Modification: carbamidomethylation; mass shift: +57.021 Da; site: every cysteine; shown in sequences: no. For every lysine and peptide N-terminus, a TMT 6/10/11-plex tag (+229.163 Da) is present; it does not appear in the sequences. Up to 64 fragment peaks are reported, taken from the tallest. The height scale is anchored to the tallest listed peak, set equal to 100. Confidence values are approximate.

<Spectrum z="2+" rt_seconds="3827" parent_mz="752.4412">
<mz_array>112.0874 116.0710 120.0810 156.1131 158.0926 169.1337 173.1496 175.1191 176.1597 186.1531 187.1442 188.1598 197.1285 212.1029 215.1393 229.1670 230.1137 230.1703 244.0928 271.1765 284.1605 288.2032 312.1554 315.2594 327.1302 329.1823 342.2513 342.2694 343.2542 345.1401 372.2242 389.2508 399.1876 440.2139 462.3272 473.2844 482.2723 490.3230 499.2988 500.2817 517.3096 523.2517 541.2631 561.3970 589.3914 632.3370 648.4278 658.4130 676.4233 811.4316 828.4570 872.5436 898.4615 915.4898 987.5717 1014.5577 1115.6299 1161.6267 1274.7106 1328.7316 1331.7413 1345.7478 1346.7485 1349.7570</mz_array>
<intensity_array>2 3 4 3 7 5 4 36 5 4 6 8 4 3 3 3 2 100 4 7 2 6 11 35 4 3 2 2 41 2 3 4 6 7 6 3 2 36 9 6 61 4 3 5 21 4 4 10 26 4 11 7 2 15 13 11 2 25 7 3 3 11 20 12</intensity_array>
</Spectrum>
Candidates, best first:
1. IFVSPVDQTIR | almost certain
Mods: only the fixed ones
Monoisotopic mass: 1502.8660 Da
Precursor error: +1.2 ppm
Matched intensity: 85%
Bonds covered: 9 of 10
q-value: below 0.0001
Protein: Nitrogen regulatory protein P-II (glnB, P0A3F4)
Protein's organism: Synechococcus elongatus
Measured neutral mass: 1502.868 Da
Peak labels: 112.0874: Imm-R-NH3 | 120.0810: Imm-F | 158.0926: y1-NH3 | 169.1337: int. PV-CO | 175.1191: y1 | 187.1442: int. TI-CO | 197.1285: int. PV | 212.1029: int. QT-H2O | 215.1393: int. TI | 230.1137: int. QT | 230.1703: intact tag | 244.0928: int. DQ | 271.1765: y2-NH3 | 284.1605: int. VSP | 288.2032: y2 | 312.1554: int. PVD | 315.2594: a1 | 327.1302: int. DQT-H2O | 343.2542: b1 | 345.1401: int. DQT | 372.2242: y3-NH3 | 389.2508: y3 | 399.1876: int. SPVD | 440.2139: int. PVDQ | 462.3272: a2 | 490.3230: b2 | 499.2988: y4-H2O | 500.2817: y4-NH3 | 517.3096: y4 | 541.2631: int. PVDQT | 561.3970: a3 | 589.3914: b3 | 632.3370: y5 | 648.4278: a4 | 658.4130: b4-H2O | 676.4233: b4 | 811.4316: y7-NH3 | 828.4570: y7 | 872.5436: b6 | 898.4615: y8-NH3 | 915.4898: y8 | 987.5717: b7 | 1014.5577: y9 | 1115.6299: b8 | 1161.6267: y10

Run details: Sample: Synechococcus elongatus PCC 7942 = FACHB-805. Sample details: strain: PCC 7942. The enzyme used for digestion was trypsin. Instrument = Q Exactive HF.